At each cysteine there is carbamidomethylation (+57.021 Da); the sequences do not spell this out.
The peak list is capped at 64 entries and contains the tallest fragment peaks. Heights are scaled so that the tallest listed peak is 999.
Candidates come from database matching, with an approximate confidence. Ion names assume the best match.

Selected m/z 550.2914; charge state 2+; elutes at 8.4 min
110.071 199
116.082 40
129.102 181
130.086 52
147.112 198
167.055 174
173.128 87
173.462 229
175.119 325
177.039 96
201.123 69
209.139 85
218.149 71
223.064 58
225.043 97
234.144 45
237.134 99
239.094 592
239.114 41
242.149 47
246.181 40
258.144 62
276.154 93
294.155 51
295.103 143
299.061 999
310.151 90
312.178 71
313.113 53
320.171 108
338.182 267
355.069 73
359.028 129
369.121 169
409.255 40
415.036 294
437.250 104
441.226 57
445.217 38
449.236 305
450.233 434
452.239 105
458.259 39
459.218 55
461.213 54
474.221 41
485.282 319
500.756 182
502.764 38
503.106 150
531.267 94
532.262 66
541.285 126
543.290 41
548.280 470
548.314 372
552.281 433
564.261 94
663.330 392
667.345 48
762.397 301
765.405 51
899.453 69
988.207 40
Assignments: 175.12 y1 +R; 312.18 y2 +H; 449.24 y3 +H; 564.26 y4 +D; 663.33 y5 +V; 762.40 y6 +V; 899.45 y7 +H; 450.23 y7++; 500.76 y8++ +T; 201.12 b2 +VT; 338.18 b3 +H; 437.25 b4 +V; 441.23 y7-H2O++; 320.17 b3-H2O; 173.13 a2; 409.26 a4; 541.29 p-H2O++; 110.07 Imm-H
Putative peptide: VTHVVDHHR [near certain]
Chemical formula: C47H74N18O13; Calculated monoisotopic mass: 1098.5683 Da; Mass error: -0.0 ppm; Share of listed intensity explained: 32%; Bonds covered: 8 of 8; Neutral mass: 1098.568 Da; Residues whose order the peaks leave open: none

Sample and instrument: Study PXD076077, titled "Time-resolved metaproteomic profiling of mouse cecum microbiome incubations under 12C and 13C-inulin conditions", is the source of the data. enzyme=trypsin. Note that the data were acquired on Orbitrap Fusion with HCD fragmentation.